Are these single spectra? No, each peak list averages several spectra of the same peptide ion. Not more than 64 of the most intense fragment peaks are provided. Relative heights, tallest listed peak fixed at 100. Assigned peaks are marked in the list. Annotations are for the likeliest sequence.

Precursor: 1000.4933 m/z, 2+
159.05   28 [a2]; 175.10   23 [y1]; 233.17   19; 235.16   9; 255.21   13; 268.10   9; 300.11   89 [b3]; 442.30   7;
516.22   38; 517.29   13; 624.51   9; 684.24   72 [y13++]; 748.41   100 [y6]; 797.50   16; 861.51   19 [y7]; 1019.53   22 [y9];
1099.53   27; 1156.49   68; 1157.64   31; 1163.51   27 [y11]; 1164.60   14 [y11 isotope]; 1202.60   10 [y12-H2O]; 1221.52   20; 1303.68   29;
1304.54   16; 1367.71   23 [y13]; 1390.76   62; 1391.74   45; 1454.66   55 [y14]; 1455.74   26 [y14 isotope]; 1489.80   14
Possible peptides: {"SVIFVSFGSGGTLPAEEM(ox)R": "90%"}
Chemical formula: C88H138N22O29S | Matched intensity: 53% | Cleavages seen: 8 of 18 | Order not fixed by the main ion series: S1-I3, F4-V5, F7-G8, S9-G10, G11-T12, P14-M18

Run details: Sample from Zea mays. Frag. method: HCD. Expect fragment mass errors of up to 0.5 m/z.